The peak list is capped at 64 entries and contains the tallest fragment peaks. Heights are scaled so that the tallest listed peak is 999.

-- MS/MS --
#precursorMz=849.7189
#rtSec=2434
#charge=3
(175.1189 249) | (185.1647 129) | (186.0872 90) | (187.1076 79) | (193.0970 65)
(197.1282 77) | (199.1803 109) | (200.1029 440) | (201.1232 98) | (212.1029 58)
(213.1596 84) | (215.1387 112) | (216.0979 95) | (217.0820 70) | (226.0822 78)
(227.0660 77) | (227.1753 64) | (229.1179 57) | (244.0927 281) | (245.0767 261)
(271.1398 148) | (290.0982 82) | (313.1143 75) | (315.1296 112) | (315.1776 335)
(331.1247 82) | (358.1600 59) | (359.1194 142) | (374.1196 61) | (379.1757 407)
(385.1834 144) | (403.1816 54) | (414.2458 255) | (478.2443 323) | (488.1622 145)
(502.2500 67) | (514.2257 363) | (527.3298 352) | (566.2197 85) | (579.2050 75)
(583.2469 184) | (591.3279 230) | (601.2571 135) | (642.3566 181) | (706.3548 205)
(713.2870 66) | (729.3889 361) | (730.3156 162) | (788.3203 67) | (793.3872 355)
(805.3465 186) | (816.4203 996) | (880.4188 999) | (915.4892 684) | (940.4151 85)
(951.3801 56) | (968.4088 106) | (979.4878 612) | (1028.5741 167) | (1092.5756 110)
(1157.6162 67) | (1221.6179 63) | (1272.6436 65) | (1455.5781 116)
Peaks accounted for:
  880.4188 y8
  816.4203 y8-CH4SO
  915.4892 y9-CH4SO
  979.4878 y9
  200.1029 b2
  379.1757 y3
  514.2257 b5
  729.3889 y7-CH4SO
  793.3872 y7
  527.3298 y5-CH4SO
  315.1776 y3-CH4SO
  478.2443 y4
  244.0927 int. NE
  245.0767 int. ED
  414.2458 y4-CH4SO
  175.1189 y1
  591.3279 y5
  706.3548 y6
  805.3465 b8
  583.2469 b6-H2O
  642.3566 y6-CH4SO
  1028.5741 y10-CH4SO
  730.3156 b7-H2O
  271.1398 b3
  488.1622 int. NEDE
  385.1834 b4
  359.1194 int. NED
  601.2571 b6
  185.1647 int. IV-CO
  1455.5781 b13
  315.1296 int. ANE
  1092.5756 y10
  968.4088 b9
  201.1232 int. DI-CO
  216.0979 int. NE-CO
  186.0872 int. AN
  940.4151 a9
  213.1596 int. IV
  331.1247 int. NES
  290.0982 int. SSD
  187.1076 int. VS
  226.0822 int. NE-H2O
  227.0660 int. ED-H2O
  313.1143 int. NES-H2O
  217.0820 int. ES
  788.3203 b8-NH3
  1157.6162 y11-CH4SO
  1272.6436 y12-CH4SO
  1221.6179 y11
  374.1196 int. EDE
  358.1600 int. DEI
  229.1179 int. DI
  951.3801 b9-NH3
  403.1816 int. SSDI
Ranked matches:
1. [+57.0215]-AAANESFGYNEDEIVSSDIVGM[+15.9949]R: moderate
Neutral mass: 2546.135 Da

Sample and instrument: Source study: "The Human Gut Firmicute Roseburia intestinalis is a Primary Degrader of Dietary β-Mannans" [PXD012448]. The material is from Roseburia intestinalis L1-82. The sample: strain: L1-82; genome: PRJNA30005; medium: YCFA with 0.5% glucose; time: mid-exponential phase. Proteolytic enzyme: trypsin. Precursors were fragmented using HCD; instrument: Q Exactive.